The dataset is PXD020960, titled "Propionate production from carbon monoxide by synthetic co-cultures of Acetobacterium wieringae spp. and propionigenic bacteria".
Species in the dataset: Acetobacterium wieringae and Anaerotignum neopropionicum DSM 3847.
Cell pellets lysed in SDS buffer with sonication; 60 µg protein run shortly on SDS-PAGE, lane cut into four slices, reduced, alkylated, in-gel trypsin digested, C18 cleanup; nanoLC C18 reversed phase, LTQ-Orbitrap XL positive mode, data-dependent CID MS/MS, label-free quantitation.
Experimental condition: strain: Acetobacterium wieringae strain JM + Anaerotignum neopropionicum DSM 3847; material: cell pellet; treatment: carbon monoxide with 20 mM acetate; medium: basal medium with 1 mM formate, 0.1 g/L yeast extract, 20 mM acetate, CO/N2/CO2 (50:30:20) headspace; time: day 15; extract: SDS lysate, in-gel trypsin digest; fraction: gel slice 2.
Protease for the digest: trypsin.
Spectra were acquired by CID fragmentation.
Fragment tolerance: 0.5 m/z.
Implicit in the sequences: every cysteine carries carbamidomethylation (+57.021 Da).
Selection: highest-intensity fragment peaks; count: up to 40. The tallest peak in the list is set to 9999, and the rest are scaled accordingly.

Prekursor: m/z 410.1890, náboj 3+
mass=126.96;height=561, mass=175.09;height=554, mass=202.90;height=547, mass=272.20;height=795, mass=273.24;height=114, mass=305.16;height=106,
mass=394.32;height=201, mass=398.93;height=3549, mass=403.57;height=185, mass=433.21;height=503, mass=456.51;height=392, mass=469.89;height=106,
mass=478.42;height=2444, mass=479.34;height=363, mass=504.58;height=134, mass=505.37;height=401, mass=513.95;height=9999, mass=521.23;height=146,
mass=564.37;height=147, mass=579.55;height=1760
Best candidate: AMDDYKAETGK [99%]
Modified residues: none
Calculated monoisotopic mass: 1227.5442 Da
Share of listed intensity explained: 75%
Protein: R-phenyllactate dehydratase beta subunit (fldC, A0A136WEH2)
Location: 21-31
Protein's organism: Anaerotignum neopropionicum
Neutral mass: 1227.545 Da
Fragment assignments:
175.09: a2
398.93: y7(2+)
433.21: b4
456.51: y8(2+)
505.37: y5
513.95: y9(2+)
579.55: y10(2+)